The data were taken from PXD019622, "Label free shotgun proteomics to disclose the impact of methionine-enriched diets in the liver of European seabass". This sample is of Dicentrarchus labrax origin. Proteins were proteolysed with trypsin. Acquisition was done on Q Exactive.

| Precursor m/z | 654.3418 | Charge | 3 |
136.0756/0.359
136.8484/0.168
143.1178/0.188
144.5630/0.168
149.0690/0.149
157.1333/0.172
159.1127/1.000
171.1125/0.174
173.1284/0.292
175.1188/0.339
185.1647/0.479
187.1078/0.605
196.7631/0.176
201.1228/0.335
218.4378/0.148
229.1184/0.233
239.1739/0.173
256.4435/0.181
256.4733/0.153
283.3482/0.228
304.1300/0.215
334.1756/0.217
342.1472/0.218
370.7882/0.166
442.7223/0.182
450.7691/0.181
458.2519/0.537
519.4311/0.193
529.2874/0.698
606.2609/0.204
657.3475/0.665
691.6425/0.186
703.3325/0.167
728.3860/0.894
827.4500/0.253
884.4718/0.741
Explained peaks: 143.1178: internal LG-CO, 159.1127: a(2), 171.1125: internal LG, 173.1284: internal SI-CO, 175.1188: y(1), 187.1078: b(2), 201.1228: internal SI, 229.1184: internal LD, 334.1756: b(3), 458.2519: y(3), 529.2874: y(4), 657.3475: y(5), 728.3860: y(6), 827.4500: y(7), 884.4718: y(8)
Ranking:
- SVFSSILDDLGVAQAPWR (0.99)
Modifications: none | Theoretical neutral mass: 1960.0054 Da | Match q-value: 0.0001 | Protein's organism: Dicentrarchus labrax | Precursor neutral mass: 1960.004 Da | Order not shown by the fragments: S1-V2, S4-L10, P16-W17